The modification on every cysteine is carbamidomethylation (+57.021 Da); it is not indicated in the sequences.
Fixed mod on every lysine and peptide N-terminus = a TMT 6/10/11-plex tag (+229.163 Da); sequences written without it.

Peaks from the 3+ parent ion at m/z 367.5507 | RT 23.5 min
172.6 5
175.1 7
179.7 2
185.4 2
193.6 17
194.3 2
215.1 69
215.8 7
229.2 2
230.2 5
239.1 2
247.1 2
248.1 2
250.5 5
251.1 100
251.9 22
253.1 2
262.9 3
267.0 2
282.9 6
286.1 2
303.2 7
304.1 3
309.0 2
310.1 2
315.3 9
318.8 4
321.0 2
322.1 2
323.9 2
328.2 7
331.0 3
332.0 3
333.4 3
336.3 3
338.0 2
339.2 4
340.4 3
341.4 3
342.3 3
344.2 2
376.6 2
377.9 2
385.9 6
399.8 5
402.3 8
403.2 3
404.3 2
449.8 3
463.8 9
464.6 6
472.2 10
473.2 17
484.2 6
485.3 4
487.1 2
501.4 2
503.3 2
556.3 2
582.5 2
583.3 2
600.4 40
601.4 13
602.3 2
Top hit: RDPTVQR
Assignment confidence: almost certain
Mods: only the fixed ones; Molecular formula: C43[13C]4H82N15[15N]O14; Mass error: +0.2 ppm; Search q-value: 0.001; Measured neutral mass: 1099.630 Da; Order not shown by the fragments: none
Peak labels: y1 175.1; b1++ 193.6; b2++ 251.1; y2 303.2; y3 402.3; y3 isotope 403.2; b6++ 463.8; b2-NH3 484.2; y4 503.3; y5 600.4; y5 isotope 601.4

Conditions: The analysed material came from Pelagomonas calceolata. Sample details: strain: CCMP1756; material: cells; medium: Aquil synthetic seawater; mixed conditions: iron replete, deplete and resupply at high and low light, day and night, plus pooled reference; fraction: 10. The proteins were cleaved with trypsin. Spectra were recorded on LTQ Orbitrap Velos using CID fragmentation. Fragment tolerance: 0.5 m/z.